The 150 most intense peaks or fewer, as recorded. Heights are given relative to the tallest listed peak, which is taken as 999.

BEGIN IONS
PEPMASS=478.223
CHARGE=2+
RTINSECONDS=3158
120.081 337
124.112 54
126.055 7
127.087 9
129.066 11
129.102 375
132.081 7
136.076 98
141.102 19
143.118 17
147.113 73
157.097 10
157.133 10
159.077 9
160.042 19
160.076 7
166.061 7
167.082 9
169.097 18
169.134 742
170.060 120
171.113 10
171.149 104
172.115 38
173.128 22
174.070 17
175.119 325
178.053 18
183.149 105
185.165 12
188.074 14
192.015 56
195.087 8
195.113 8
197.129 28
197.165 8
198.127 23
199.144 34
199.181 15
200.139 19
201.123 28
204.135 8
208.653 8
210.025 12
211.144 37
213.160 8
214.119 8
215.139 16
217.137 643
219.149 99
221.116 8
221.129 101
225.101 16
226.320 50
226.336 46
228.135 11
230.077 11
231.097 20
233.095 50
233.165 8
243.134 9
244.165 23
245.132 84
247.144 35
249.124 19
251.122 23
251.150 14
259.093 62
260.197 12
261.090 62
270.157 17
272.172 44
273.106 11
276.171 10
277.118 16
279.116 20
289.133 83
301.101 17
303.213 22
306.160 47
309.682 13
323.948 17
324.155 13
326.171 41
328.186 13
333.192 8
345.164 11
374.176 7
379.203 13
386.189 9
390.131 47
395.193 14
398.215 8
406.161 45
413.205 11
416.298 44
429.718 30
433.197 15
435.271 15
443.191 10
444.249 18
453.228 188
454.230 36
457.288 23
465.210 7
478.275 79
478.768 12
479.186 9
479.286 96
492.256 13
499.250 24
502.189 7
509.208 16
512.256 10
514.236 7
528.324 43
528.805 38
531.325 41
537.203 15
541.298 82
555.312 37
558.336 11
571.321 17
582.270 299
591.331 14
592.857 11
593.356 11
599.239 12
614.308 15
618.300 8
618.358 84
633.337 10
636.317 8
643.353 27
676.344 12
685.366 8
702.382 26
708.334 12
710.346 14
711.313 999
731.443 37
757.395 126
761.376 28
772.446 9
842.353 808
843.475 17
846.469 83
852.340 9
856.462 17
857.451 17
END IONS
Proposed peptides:
- IMEEFMR	near certain
Formula: C41H66N10O12S2 | Share of listed intensity explained: 49% | Backbone bonds with an ion: 6 of 6 | From protein: Outer kinetochore KNL1 complex subunit ZWINT (Zwint, Q8VIL3) | Organism: Rattus norvegicus | Precursor neutral mass: 954.431 Da | Order taken from the database: none
Peak identities:
- 120.081: imm. F
- 175.119: y1
- 217.137: a2
- 231.097: int(EE-CO)
- 233.095: int(ME-CO)
- 245.132: b2
- 249.124: int(EF-CO)
- 251.122: int(FM-CO)
- 259.093: int(EE)
- 261.090: int(ME)
- 277.118: int(EF)
- 279.116: int(FM)
- 289.133: y2-NH3
- 306.160: y2
- 374.176: b3
- 390.131: int(MEE)
- 406.161: int(EEF)
- 453.228: y3
- 454.230: y3 isotope
- 537.203: int(MEEF)
- 582.270: y4
- 711.313: y5
- 842.353: y6

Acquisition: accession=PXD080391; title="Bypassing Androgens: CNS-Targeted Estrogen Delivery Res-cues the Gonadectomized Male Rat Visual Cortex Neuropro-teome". Derived from Rattus norvegicus. The sample: strain: Brown Norway; material: visual cortex; treatment: orchiectomy. The proteins had been digested by trypsin. MS used: Orbitrap Exploris 480.